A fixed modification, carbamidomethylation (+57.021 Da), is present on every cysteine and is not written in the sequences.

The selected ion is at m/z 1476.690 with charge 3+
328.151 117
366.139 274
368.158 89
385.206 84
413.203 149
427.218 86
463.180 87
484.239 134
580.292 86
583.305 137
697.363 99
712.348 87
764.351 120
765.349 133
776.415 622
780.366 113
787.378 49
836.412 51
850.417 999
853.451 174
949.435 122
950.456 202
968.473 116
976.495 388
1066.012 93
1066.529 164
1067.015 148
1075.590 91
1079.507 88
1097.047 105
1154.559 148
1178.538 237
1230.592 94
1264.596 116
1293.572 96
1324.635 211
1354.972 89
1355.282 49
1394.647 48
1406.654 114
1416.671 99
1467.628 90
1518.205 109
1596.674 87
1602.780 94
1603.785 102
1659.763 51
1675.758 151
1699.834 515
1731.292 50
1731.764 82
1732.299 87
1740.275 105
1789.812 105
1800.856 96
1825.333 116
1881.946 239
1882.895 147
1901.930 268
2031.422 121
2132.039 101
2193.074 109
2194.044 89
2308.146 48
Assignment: GFYPSDIAVEWESNGQPENN[+0.9840]YKTTPPVLDSDGSFFLYSR 40% or GFYPSDIAVEWESNGQPENNYKTTPPVLDSDGSFFLYSR as its M+1 isotope 35% or GFYPSDIAVEWESN[+0.9840]GQPENNYKTTPPVLDSDGSFFLYSR 10%
Protein: Immunoglobulin heavy constant gamma 4 (IGHG4, P01861)
Taxon: Homo sapiens
Neutral mass: 4427.048 Da
Assigned peaks (top candidate): y15^2 = 850.42; y15 = 1699.83; y8 = 976.50; y17 = 1901.93; y10 = 1178.54; y23^2 = 1324.64; b9 = 950.46; int(PSDI) = 413.20; y20^2 = 1154.56; int(PSDIAV) = 583.31; int(PSDIA) = 484.24; y12 = 1406.65; b7 = 780.37; y19 = 2193.07; y19^2 = 1097.05; b33-H2O^2 = 1789.81; y14+i = 1603.79; y16 = 1800.86; y11 = 1293.57; y14 = 1602.78; b3 = 368.16; b10 = 1079.51; int(YPSD) = 463.18; y30-NH3^2 = 1731.29; b12 = 1394.65; y20 = 2308.15

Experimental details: The sample is from Homo sapiens. The protease here was trypsin. Peptides were fragmented with HCD.